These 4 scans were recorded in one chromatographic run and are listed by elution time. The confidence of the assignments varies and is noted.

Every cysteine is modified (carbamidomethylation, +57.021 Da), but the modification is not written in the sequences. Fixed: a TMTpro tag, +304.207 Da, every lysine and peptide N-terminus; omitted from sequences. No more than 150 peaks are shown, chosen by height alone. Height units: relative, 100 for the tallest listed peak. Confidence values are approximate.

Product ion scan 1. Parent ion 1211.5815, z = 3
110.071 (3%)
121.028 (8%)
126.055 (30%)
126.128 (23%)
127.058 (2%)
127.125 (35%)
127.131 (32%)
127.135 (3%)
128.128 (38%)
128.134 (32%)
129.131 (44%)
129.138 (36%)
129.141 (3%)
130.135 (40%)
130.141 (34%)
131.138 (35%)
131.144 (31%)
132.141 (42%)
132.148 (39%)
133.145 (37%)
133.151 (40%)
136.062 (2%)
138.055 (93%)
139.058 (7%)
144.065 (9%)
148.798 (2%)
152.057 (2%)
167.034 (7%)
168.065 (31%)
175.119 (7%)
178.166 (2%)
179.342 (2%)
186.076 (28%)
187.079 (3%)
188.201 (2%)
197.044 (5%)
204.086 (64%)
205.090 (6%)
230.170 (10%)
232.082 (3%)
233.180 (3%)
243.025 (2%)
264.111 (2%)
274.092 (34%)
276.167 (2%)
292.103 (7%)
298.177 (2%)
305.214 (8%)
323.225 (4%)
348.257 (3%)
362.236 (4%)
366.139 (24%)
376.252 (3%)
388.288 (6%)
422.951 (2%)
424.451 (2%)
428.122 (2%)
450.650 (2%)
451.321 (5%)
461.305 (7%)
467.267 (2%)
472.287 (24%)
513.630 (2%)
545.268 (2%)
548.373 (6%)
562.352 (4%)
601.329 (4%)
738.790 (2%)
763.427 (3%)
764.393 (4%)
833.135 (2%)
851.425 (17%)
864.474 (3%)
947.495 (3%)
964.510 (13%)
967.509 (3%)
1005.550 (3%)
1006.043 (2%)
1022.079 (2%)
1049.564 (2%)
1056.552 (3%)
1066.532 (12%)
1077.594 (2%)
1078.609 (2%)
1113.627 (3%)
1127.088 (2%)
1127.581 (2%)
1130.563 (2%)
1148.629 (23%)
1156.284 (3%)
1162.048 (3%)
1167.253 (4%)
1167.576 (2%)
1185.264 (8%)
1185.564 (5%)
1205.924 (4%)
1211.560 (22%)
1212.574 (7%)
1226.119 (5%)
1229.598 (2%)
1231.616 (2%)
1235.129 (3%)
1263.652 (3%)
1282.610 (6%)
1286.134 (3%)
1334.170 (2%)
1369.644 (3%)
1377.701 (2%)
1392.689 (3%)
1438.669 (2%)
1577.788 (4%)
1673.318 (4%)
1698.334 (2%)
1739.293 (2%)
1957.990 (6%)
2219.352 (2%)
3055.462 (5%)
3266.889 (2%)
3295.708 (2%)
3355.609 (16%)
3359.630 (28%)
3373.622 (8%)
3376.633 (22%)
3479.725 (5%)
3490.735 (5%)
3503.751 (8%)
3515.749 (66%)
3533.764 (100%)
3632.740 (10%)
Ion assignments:
y1 +R 175.12
y2 +T 276.17
y4 +PV 472.29
y5 +E 601.33
y6 +Y 764.39
y7 +S 851.43
y8 +L 964.51
y9 +I 1077.59
y10 +A 1148.63
y11 +D 1263.65
y12 +E 1392.69
y14 +GQ 1577.79
y15++ +K 1005.55
b1 +G 362.24
b2 +V 461.31
b3 +T 562.35
b5 +SN 763.43
b6 +T 864.47
b8 +SD 1066.53
b10 +SE 1282.61
b11 +S 1369.64
y18-H3PO4++ 1127.09
y20-H3PO4++ 1235.13
b12-H3PO4 1438.67
b14-H3PO4 1957.99
b19-H3PO4++ 1229.60
b20-H3PO4++ 1286.13
precursor 3632.74
int PVT 298.18
intact tag 305.21
reporter 126.13
reporter 127.13
reporter 127.13
reporter 127.14
reporter 128.13
reporter 128.13
reporter 129.13
reporter 129.14
reporter 129.14
reporter 130.14
reporter 130.14
reporter 131.14
reporter 131.14
reporter 132.14
reporter 132.15
reporter 133.15
reporter 133.15
y15++ 13C 1006.04
y18-H3PO4++ 13C 1127.58
Best hit: GVTSNTSDSESS[Phospho]SKGQEDAILSYEPVTR
How sure: low
Next best: GVTSNTSDSESSS[Phospho]KGQEDAILSYEPVTR (very low)

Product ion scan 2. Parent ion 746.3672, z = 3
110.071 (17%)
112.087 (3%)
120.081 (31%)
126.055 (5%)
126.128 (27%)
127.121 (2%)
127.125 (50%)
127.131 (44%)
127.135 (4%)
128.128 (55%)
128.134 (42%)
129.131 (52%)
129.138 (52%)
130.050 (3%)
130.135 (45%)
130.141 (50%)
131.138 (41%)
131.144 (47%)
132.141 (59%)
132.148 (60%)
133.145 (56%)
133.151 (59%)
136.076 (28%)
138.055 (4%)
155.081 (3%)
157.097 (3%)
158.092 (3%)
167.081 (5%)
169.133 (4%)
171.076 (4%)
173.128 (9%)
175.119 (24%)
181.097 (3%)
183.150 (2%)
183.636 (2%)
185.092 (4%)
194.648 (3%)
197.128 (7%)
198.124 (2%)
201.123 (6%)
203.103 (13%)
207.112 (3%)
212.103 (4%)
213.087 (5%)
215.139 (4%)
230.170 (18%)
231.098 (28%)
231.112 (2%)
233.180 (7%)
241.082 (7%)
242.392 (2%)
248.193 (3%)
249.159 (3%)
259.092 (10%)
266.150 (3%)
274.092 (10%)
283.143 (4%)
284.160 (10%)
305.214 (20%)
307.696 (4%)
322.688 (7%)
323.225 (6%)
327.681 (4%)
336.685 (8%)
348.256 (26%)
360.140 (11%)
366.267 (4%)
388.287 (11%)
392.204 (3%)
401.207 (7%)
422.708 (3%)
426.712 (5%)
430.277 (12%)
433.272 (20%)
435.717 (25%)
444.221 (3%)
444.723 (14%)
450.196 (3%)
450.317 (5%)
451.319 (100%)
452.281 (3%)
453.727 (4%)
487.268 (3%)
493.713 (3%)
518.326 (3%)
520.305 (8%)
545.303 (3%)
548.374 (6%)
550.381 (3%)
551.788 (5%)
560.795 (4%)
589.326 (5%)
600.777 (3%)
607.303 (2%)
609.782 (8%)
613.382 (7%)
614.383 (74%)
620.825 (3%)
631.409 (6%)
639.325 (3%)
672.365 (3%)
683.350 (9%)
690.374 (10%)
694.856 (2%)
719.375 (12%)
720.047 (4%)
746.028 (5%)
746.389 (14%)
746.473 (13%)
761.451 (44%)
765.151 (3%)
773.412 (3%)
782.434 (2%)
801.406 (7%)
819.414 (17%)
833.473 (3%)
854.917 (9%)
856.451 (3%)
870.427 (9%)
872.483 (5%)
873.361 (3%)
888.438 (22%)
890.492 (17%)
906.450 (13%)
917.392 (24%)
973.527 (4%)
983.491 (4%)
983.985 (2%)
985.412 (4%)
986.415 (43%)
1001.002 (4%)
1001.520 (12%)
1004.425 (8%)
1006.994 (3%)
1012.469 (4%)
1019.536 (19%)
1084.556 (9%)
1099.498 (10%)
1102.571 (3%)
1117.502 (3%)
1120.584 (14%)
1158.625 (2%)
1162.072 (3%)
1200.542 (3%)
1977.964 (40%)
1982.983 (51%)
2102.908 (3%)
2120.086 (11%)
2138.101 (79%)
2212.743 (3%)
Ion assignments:
y1 +K 451.32
y2 +Y 614.38
y2++ 307.70
y3 +F 761.45
y4 +E 890.49
y5 +E 1019.54
y6 +T 1120.58
y6++ 560.80
b1 +Q 433.27
b2 +S 520.31
b5 +S[Phospho]TE 917.39
b6 +S 1004.43
b7 +I 1117.50
y4-H2O 872.48
y5-H2O 1001.52
y6-H2O 1102.57
y6-H2O++ 551.79
b3-H3PO4 589.33
b4-H3PO4 690.37
b5-H3PO4 819.41
b6-H3PO4 906.45
b6-H2O 986.42
b7-H2O 1099.50
b8-H2O 1200.54
int SI-CO 173.13
int IT-H2O 197.13
int SI 201.12
int TE-CO 203.10
int TE-H2O 213.09
int IT 215.14
int TE 231.10
int EE-H2O 241.08
int EE 259.09
int TEE 360.14
Imm-F 120.08
Imm-Y 136.08
intact tag 305.21
reporter 126.13
reporter 127.12
reporter 127.13
reporter 127.13
reporter 127.14
reporter 128.13
reporter 128.13
reporter 129.13
reporter 129.14
reporter 130.14
reporter 130.14
reporter 131.14
reporter 131.14
reporter 132.14
reporter 132.15
reporter 133.15
reporter 133.15
Best hit: QSS[Phospho]TESITEEFYK
How sure: fairly high
Next best: QSST[Phospho]ESITEEFYK (very low)

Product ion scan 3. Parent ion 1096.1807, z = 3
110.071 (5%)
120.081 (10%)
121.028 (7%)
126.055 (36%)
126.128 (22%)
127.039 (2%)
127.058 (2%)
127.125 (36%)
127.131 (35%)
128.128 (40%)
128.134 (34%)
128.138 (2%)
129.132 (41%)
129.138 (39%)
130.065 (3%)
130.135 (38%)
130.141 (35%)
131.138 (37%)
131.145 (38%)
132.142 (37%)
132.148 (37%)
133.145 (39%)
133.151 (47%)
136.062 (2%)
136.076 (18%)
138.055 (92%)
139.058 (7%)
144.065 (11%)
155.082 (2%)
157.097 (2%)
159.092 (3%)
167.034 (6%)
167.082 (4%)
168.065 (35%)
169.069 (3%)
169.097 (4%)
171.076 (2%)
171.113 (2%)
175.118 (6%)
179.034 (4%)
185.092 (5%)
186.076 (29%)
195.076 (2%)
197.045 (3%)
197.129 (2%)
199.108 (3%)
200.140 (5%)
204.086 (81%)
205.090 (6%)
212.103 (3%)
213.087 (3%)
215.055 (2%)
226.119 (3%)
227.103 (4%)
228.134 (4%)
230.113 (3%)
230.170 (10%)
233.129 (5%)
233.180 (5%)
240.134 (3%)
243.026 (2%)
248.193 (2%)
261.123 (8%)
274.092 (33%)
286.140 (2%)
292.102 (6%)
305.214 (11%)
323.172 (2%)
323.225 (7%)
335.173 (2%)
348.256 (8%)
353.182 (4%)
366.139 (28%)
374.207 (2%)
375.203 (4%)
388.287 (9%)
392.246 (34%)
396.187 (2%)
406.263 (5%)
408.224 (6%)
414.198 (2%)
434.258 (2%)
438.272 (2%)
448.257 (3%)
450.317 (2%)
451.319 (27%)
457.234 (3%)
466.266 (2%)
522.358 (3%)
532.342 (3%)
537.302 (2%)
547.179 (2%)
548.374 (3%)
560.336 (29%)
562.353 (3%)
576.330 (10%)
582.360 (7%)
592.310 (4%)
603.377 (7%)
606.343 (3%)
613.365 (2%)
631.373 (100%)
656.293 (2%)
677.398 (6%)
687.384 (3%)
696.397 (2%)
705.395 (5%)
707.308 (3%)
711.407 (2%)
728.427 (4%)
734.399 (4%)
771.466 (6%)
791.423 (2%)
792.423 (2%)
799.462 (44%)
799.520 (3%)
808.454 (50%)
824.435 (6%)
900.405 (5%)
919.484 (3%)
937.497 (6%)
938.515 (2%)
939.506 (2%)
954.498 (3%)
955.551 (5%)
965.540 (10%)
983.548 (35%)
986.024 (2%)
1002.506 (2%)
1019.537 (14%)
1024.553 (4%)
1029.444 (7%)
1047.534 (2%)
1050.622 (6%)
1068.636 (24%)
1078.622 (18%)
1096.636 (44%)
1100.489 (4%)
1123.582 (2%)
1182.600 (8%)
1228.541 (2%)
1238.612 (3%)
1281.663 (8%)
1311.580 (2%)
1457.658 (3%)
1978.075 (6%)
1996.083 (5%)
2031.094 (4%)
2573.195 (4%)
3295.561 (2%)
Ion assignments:
y1 +K 451.32
y2 +M 582.36
y3 +E 711.41
y4 +P 808.45
y5 +E 937.50
y6 +W 1123.58
y7 +D 1238.61
b1 +T 406.26
b5 900.41
b6 +E 1029.44
b7 +A 1100.49
b8 +Q 1228.54
b10 +TQ 1457.66
y4-NH3 791.42
y5-H2O 919.48
b3-H3PO4 576.33
b3-H2O 656.29
b7-H3PO4 1002.51
b9-H2O 1311.58
Imm-Y 136.08
Imm-W 159.09
intact tag 305.21
reporter 126.13
reporter 127.13
reporter 127.13
reporter 128.13
reporter 128.13
reporter 128.14
reporter 129.13
reporter 129.14
reporter 130.14
reporter 130.14
reporter 131.14
reporter 131.15
reporter 132.14
reporter 132.15
reporter 133.15
reporter 133.15
Best hit: TTS[Phospho]PEEAQTQPYIAM[Oxidation]DWEPEMK
How sure: medium
Next best: TT[Phospho]SPEEAQTQPYIAM[Oxidation]DWEPEMK (very low)

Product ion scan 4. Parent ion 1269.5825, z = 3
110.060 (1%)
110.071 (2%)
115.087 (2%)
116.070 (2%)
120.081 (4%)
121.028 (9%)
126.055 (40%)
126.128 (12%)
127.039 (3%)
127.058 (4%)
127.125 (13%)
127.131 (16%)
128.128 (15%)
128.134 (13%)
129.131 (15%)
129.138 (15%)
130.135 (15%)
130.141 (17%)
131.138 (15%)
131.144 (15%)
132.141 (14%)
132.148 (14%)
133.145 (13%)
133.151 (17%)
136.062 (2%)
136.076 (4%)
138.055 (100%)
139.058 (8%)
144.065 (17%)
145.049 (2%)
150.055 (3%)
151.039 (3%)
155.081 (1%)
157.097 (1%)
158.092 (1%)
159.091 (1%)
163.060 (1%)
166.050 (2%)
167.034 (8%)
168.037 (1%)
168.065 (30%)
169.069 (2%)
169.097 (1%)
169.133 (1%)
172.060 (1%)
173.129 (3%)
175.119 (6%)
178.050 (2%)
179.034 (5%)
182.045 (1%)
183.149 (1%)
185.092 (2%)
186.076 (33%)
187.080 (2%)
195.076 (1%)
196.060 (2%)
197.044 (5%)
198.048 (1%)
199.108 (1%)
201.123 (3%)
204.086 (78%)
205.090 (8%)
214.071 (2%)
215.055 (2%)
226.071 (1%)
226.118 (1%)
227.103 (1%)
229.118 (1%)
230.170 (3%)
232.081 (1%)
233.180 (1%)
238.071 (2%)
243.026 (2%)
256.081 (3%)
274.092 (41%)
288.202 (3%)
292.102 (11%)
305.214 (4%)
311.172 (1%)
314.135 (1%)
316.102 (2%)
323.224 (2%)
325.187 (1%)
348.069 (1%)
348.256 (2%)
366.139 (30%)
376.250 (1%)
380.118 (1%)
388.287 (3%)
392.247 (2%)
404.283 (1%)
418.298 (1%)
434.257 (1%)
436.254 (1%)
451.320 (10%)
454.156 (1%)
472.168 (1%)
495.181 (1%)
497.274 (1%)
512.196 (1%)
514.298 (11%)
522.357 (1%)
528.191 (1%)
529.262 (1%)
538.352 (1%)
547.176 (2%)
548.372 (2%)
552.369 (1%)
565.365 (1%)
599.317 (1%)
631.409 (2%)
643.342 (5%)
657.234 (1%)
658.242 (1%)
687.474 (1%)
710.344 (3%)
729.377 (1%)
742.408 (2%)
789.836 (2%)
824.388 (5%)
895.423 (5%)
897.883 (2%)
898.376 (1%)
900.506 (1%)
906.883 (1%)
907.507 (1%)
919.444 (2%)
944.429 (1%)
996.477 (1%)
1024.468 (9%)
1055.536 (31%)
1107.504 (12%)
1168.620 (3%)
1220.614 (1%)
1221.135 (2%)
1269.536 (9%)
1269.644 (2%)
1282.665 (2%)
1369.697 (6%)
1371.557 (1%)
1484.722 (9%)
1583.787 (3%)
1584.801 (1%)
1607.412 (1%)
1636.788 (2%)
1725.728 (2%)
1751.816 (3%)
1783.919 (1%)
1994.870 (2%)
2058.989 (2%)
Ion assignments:
y1 +R 175.12
y2 +L 288.20
y4 +PE 514.30
y5 +E 643.34
y6 +V 742.41
y9 +PSE 1055.54
y10 +L 1168.62
y11 +N 1282.67
y12 +S 1369.70
y13 +D 1484.72
y14 +V 1583.79
y16 +SL 1783.92
b1 +S 392.25
b4 +CGT 710.34
b5 +N 824.39
b6 +A 895.42
b7 +E 1024.47
y1-NH3 158.09
y4-NH3 497.27
b8-H3PO4 1107.50
b10-H2O 1371.56
b14-H3PO4 1725.73
a7 996.48
int PSE 314.14
int NLP 325.19
int PSGDD 472.17
Imm-F 120.08
intact tag 305.21
reporter 126.13
reporter 127.13
reporter 127.13
reporter 128.13
reporter 128.13
reporter 129.13
reporter 129.14
reporter 130.14
reporter 130.14
reporter 131.14
reporter 131.14
reporter 132.14
reporter 132.15
reporter 133.15
reporter 133.15
y14 13C 1584.80
Best hit: SCGTNAET[Phospho]PSGDDFSLSLVDSNLPSEVEPELR
How sure: fairly high

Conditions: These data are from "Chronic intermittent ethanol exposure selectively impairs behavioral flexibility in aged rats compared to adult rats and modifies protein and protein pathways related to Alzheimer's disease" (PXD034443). The sample material stems from Rattus norvegicus. The sample: material: hippocampus; time: aged (70 weeks old at start); extract: phosphopeptide enrichment; tmt mix: ethanol gavage and water gavage rats; fraction: 5. Proteolytic enzyme: trypsin. Run on Q Exactive HF.